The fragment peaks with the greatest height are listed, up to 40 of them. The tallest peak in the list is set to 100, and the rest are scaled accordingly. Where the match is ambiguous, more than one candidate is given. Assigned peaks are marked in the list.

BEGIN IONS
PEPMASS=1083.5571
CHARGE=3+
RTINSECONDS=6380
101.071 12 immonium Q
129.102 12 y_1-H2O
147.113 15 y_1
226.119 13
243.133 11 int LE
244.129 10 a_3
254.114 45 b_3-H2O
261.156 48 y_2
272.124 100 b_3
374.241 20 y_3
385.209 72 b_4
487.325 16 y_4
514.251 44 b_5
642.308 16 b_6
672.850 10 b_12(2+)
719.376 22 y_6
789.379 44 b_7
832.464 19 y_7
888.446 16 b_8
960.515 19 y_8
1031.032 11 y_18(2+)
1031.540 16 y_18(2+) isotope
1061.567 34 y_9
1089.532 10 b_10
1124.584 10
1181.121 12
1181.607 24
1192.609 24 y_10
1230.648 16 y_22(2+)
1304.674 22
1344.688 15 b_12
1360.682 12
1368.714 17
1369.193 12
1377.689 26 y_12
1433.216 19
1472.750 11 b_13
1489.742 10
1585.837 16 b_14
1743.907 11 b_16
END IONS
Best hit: (ac)-ASALEQFVNSVRQLSAQGQMTQLCELINK [high, 99%]
Modified residues: acetylation on the N-terminus | Elemental formula: C138H230N40O46S2 | Calculated mass: 3247.6329 Da | Error: +5.1 ppm | Matched intensity: 83% | Cleavages seen: 22 of 28 | Measured neutral mass: 3247.649 Da | Stretches of unproven order: A1-A3, N9-S10, S15-A16, G18-Q19, C24-E25

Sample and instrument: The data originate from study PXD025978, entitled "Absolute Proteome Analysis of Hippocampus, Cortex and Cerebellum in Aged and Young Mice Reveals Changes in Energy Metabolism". Species: Mus musculus. Experimental condition: strain: C57BL/10J; extract: SDS lysate, MED FASP LysC and trypsin digest. Digestion: trypsin. Fragmentation: HCD; instrument: Q Exactive HF.